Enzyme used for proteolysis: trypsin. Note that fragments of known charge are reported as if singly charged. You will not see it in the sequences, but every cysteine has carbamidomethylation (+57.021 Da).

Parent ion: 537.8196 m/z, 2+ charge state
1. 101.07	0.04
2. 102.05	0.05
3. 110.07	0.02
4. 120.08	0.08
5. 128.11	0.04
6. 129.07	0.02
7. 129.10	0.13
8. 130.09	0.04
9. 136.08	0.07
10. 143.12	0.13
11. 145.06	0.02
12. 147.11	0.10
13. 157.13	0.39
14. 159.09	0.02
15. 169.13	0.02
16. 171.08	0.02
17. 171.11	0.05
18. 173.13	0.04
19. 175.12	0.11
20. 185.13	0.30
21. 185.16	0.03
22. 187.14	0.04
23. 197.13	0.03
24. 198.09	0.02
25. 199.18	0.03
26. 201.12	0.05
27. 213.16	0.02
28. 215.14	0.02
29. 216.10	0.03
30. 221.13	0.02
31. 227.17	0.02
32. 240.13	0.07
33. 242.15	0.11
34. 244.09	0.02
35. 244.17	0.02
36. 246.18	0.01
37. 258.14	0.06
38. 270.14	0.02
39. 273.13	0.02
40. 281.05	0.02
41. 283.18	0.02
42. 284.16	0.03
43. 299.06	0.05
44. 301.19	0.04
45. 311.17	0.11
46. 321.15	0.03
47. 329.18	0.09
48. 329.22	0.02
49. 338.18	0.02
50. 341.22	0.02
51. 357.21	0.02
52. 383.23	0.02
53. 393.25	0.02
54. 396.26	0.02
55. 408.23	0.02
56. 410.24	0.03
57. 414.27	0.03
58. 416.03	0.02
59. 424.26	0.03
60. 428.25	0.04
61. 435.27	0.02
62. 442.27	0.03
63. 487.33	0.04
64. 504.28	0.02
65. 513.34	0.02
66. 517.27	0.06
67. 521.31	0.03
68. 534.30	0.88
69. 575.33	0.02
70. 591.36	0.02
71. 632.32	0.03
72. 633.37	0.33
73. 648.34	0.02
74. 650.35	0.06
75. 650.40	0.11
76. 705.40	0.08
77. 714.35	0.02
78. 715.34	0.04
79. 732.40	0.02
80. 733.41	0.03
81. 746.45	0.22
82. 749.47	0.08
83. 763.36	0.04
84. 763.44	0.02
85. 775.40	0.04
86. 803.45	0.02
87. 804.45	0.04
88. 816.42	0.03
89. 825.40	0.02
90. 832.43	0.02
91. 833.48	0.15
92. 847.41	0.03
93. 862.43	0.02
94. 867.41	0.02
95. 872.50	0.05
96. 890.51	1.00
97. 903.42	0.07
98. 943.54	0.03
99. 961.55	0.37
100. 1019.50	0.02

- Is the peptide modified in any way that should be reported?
  No modification to report.

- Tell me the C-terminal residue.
  The residue is arginine (R).

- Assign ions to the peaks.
  y8 = 890.51, y4 = 534.30, a2 = 157.13, y9 = 961.55, y5 = 633.37, b2 = 185.13, y6 = 746.45, y7 = 833.48, y1 = 175.12, b4-H2O = 311.17, b3 = 242.15, b4 = 329.18, immonium Y = 136.08, internal GSL-H2O = 240.13, y4-NH3 = 517.27, internal GSL = 258.14, internal SL = 201.12, y8-H2O = 872.50, internal AG-CO = 101.07, a4 = 301.19, internal SL-CO = 173.13, b5 = 442.27, internal LV-CO = 185.16, a5 = 414.27, internal VP = 197.13, b5-H2O = 424.26, internal AGS = 216.10, y9-H2O = 943.54, y2-NH3 = 321.15, internal GSLV = 357.21, y2 = 338.18, internal AGS-H2O = 198.09, internal LV = 213.16, internal GS = 145.06, internal VP-CO = 169.13, internal AG = 129.07

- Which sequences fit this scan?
  LAGSLVPVYR
Certainty: secure, 99%

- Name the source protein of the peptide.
  Uncharacterized protein (LOC104246829, A0A1U7YP63, Nicotiana sylvestris), residues 43 to 52; the same sequence is also encoded elsewhere (other genes: 1).